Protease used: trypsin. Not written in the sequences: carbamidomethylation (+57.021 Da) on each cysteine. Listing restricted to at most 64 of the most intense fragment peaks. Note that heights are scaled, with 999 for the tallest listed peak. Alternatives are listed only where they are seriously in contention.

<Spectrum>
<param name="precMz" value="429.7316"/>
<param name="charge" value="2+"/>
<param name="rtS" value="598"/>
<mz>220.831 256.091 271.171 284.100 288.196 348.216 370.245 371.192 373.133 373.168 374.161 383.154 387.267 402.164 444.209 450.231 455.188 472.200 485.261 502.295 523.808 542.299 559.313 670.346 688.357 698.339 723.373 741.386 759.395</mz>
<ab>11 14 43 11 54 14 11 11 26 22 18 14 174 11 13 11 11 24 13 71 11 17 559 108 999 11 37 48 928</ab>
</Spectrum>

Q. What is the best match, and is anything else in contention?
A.
  VAEGDVIR (0.99)

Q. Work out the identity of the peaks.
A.
m/z 387.267: y3
m/z 502.295: y4
m/z 559.313: y5
m/z 688.357: y6
m/z 759.395: y7
m/z 472.200: b5
m/z 271.171: y2-NH3
m/z 370.245: y3-NH3
m/z 670.346: y6-H2O
m/z 741.386: y7-H2O
m/z 371.192: y7-H2O++
m/z 373.133: AEGD internal

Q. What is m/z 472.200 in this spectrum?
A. The ion b5 accounts for m/z 472.200: the first 5 residues (VAEGD), charge 1+.